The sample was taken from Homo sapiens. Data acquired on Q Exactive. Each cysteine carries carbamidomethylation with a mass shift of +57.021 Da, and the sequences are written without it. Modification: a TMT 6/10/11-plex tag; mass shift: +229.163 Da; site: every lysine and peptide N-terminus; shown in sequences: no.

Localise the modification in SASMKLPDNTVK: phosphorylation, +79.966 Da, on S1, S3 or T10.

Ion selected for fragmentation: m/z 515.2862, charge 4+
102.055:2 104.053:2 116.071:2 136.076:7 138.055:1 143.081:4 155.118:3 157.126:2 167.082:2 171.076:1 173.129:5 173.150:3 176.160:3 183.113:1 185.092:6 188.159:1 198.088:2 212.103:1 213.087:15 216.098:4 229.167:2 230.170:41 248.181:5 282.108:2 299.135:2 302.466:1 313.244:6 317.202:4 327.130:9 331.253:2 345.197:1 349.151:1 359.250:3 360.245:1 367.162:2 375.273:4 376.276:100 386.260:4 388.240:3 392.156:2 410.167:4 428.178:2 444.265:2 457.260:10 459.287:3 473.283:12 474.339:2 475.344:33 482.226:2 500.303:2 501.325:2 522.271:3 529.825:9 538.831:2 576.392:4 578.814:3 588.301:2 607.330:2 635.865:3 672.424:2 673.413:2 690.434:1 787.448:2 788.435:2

Position of the modification: S3. Written out: SAS(+79.97)MKLPDNTVK. The modification must be on S3, not on S1, to fit b1 at 317.202 and b2 at 388.240. Looking at b5 2+ at 522.271, y3 at 576.392 and b6 2+ at 578.814, the match is with S3, not with T10.

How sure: 0.98
Marked peaks:
376.276  y1
475.344  y2
576.392  y3
690.434  y4
317.202  b1
388.240  b2
522.271  b5 2+
578.814  b6 2+
359.250  y1-NH3
672.424  y4-H2O
673.413  y4-NH3
787.448  y5-H2O
788.435  y5-NH3
457.260  b3-H3PO4
588.301  b4-H3PO4
473.283  b5-H3PO4 2+
529.825  b6-H3PO4 2+
635.865  b8-H3PO4 2+
360.245  a2
185.092  PD-CO internal
198.088  NT-H2O internal
213.087  PD internal
216.098  NT internal
327.130  PDN internal
428.178  PDNT internal
104.053  imm. M
230.170  cleaved tag